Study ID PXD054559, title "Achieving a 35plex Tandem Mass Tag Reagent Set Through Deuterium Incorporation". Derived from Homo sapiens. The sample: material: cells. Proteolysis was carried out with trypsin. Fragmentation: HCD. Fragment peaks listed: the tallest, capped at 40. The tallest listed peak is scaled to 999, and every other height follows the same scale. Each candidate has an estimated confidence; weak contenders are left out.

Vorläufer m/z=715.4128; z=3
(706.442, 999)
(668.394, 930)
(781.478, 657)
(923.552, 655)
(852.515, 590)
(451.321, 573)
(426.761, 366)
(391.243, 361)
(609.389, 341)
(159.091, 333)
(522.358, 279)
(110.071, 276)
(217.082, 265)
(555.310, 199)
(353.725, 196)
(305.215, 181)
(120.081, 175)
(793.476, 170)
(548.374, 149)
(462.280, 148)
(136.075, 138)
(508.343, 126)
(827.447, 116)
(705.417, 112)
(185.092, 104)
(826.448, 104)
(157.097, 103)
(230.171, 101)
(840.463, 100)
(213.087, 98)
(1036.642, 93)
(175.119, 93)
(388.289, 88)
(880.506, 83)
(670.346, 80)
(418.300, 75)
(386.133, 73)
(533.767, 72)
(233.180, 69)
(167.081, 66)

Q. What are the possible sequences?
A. [TMTpro]-SYLLAALGGNSSPSAK[TMTpro]
Confidence in the match: 99%

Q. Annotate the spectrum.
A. y1+ = 451.321 | y2+ = 522.358 | y3+ = 609.389 | y4+ = 706.442 | y4++ = 353.725 | y5+ = 793.476 | y6+ = 880.506 | b2+ = 555.310 | b3+ = 668.394 | b4+ = 781.478 | b5+ = 852.515 | b6+ = 923.552 | b7+ = 1036.642 | int. SP-CO = 157.097 | int. SP-H2O = 167.081 | int. SP = 185.092 | imm(Y) = 136.075 | intact tag = 305.215